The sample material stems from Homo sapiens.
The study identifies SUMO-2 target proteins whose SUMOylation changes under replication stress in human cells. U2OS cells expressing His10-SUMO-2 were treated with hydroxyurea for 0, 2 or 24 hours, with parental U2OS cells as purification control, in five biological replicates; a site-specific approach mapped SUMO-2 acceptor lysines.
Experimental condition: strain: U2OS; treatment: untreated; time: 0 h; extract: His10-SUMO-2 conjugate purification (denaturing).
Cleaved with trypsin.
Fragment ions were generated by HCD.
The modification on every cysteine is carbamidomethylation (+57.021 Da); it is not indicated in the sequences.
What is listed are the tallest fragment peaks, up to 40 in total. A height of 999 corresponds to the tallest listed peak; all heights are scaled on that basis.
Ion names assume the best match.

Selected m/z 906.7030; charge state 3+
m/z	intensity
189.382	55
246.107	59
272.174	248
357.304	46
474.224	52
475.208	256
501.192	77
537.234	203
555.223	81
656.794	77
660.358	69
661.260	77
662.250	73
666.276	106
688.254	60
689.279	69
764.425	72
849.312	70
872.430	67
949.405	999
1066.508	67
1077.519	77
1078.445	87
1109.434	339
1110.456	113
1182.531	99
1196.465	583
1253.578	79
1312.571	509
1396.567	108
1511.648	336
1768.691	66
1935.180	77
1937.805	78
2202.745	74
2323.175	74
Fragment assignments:
537.234	y4
666.276	y5 +E
949.405	y7 +PW
475.208	y7^2
1109.434	y8 +C
555.223	y8^2
1196.465	y9 +S
1396.567	y11 +SL
689.279	b6
849.312	b7 +C
1078.445	b9 +TQ
661.260	b11^2 +QD
1768.691	b15
Possible peptides:
  YDHTTACTQQDSLSCPWECETK picked at isotope +1	high, 90%
Modifications: only the fixed ones
Formula: C111H165N31O43S3
Monoisotopic mass: 2716.0840 Da
Matched intensity: 55%
Cleavages seen: 9 of 21
Protein: Zinc finger protein 250 (ZNF250, P15622)
Position in protein: 104-125
Taxon: Homo sapiens